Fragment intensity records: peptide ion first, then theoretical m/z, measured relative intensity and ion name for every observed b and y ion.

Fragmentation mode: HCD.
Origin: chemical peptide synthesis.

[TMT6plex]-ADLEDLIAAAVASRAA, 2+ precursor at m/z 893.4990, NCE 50
(1370.764 10) "y_14"
(1070.593 20) "b_8"
(1013.610 40) "y_11"
(999.556 40) "b_7"
(900.526 10) "y_10"
(886.472 300) "b_6"
(787.442 20) "y_9"
(773.388 899) "b_5"
(716.405 30) "y_8"
(658.361 140) "b_4"
(645.368 40) "y_7"
(574.331 30) "y_6"
(529.318 150) "b_3"
(475.262 40) "y_5"
(416.234 999) "b_2"
(404.225 60) "y_4"
(317.193 70) "y_3"
(301.207 290) "b_1"
(161.092 40) "y_2"

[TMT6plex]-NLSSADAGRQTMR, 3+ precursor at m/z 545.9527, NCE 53
(817.425 80) "b_6"
(731.370 180) "b_12^2"
(702.398 40) "b_5"
(631.361 140) "b_4"
(544.329 240) "b_3"
(535.266 170) "y_4"
(457.297 340) "b_2"
(410.216 190) "y_7^2"
(407.207 130) "y_3"
(344.213 949) "b_1"
(306.159 170) "y_2"
(268.136 210) "y_4^2"
(175.119 999) "y_1"

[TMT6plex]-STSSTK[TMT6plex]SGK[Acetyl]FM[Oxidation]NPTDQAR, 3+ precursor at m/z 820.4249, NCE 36
(1143.078 40) "b_17^2"
(1043.530 70) "b_15^2"
(886.966 100) "b_12^2"
(829.945 60) "b_11^2"
(801.385 170) "y_7"
(756.427 430) "b_10^2"
(693.362 40) "b_5"
(687.342 370) "y_6"
(682.893 500) "b_9^2"
(597.840 90) "b_8^2"
(592.314 90) "b_4"
(569.329 100) "b_7^2"
(525.813 160) "b_6^2"
(505.282 70) "b_3"
(489.242 100) "y_4"
(418.250 60) "b_2"
(374.215 999) "y_3"
(317.202 160) "b_1"
(246.156 100) "y_2"
(175.119 340) "y_1"

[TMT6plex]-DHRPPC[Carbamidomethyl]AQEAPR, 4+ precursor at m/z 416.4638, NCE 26
(671.347 70) "y_6"
(660.819 450) "b_9^2"
(600.310 200) "y_5"
(596.298 749) "b_8^2"
(532.269 899) "b_7^2"
(513.245 100) "y_9^2"
(496.750 859) "b_6^2"
(482.256 40) "b_2"
(472.251 999) "y_4"
(440.882 40) "b_9^3"
(440.219 100) "y_11^3"
(416.735 200) "b_5^2"
(397.868 160) "b_8^3"
(368.209 190) "b_4^2"
(355.182 90) "b_7^3"
(345.197 300) "b_1"
(343.209 609) "y_3"
(331.503 450) "b_6^3"
(319.682 350) "b_3^2"
(272.172 819) "y_2"
(245.808 60) "b_4^3"
(241.632 50) "b_2^2"
(175.119 280) "y_1"
(172.108 40) "y_3^2"
(136.589 80) "y_2^2"

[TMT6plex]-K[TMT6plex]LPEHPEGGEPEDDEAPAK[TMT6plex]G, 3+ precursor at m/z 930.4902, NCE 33
(1726.797 40) "y_15"
(1629.744 10) "y_14"
(1532.847 40) "b_10"
(1500.702 60) "y_13"
(1443.680 20) "y_12"
(1386.659 10) "y_11"
(1289.762 20) "b_7"
(1257.616 470) "y_10"
(1160.563 30) "y_9"
(1102.021 20) "y_19^2"
(1095.042 130) "b_16^2"
(1063.666 490) "b_5"
(1059.523 100) "b_15^2"
(1045.479 50) "y_18^2"
(1031.521 110) "y_8"
(995.002 150) "b_14^2"
(937.488 150) "b_13^2"
(932.432 50) "y_16^2"
(926.608 240) "b_4"
(916.494 230) "y_7"
(879.975 80) "b_12^2"
(863.902 320) "y_15^2"
(815.454 40) "b_11^2"
(801.467 240) "y_6"
(766.927 999) "b_10^2"
(702.406 200) "b_9^2"
(700.512 270) "b_2"
(673.895 150) "b_8^2"
(672.424 300) "y_5"
(645.385 380) "b_7^2"
(629.312 130) "y_10^2"
(601.387 949) "y_4"
(587.428 240) "b_1"
(580.863 90) "b_6^2"
(532.337 859) "b_5^2"
(504.334 30) "y_3"
(463.807 320) "b_4^2"
(433.297 110) "y_2"
(350.760 70) "b_2^2"
(301.197 20) "y_4^2"
(294.218 30) "b_1^2"

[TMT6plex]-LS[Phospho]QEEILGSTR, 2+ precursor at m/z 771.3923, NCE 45
(1032.532 50) "y_9"
(904.473 70) "y_8"
(896.396 40) "b_5"
(775.431 170) "y_7"
(767.354 40) "b_4"
(646.388 290) "y_6"
(533.304 200) "y_5"
(420.220 290) "y_4"
(363.199 120) "y_3"
(343.254 599) "b_1"
(276.167 180) "y_2"
(175.119 999) "y_1"

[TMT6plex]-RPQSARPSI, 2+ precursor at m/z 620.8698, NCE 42
(855.468 999) "y_8"
(769.452 130) "b_5"
(758.416 37) "y_7"
(698.415 19) "b_4"
(630.357 74) "y_6"
(555.323 240) "b_8^2"
(543.325 314) "y_5"
(511.806 92) "b_7^2"
(472.288 55) "y_4"
(463.280 500) "b_6^2"
(386.271 574) "b_1"
(385.230 37) "b_5^2"
(316.187 407) "y_3"
(219.134 111) "y_2"
(132.102 19) "y_1"

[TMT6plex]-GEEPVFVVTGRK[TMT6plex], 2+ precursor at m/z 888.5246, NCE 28
(1489.858 70) "y_11"
(1400.774 100) "b_11"
(1360.815 270) "y_10"
(1244.672 60) "b_10"
(1231.772 999) "y_9"
(1187.651 60) "b_9"
(1134.720 50) "y_8"
(1086.603 150) "b_8"
(1035.651 230) "y_7"
(987.535 220) "b_7"
(789.514 140) "y_5"
(745.432 20) "y_11^2"
(741.398 210) "b_5"
(700.890 120) "b_11^2"
(690.446 120) "y_4"
(680.911 100) "y_10^2"
(642.330 110) "b_4"
(616.390 290) "y_9^2"
(589.398 80) "y_3"
(545.277 809) "b_3"
(532.377 20) "y_2"
(416.234 430) "b_2"
(376.276 440) "y_1"
(287.192 130) "b_1"

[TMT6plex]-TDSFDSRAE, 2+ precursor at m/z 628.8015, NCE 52
(882.404 30) "b_6"
(811.358 110) "y_7"
(795.372 330) "b_5"
(680.345 130) "b_4"
(577.258 40) "y_5"
(533.277 659) "b_3"
(462.231 979) "y_4"
(446.245 999) "b_2"
(375.199 90) "y_3"
(331.218 190) "b_1"
(219.098 290) "y_2"
(148.060 300) "y_1"

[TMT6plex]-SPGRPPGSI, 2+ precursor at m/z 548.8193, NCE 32
(965.537 20) "b_8"
(780.436 779) "y_8"
(683.383 30) "y_7"
(627.378 240) "b_4"
(626.362 30) "y_6"
(483.272 270) "b_8^2"
(470.261 999) "y_5"
(439.756 70) "b_7^2"
(390.722 90) "y_8^2"
(373.208 100) "y_4"
(362.719 30) "b_5^2"
(317.202 899) "b_1"
(314.192 130) "b_4^2"
(219.134 90) "y_2"
(132.102 50) "y_1"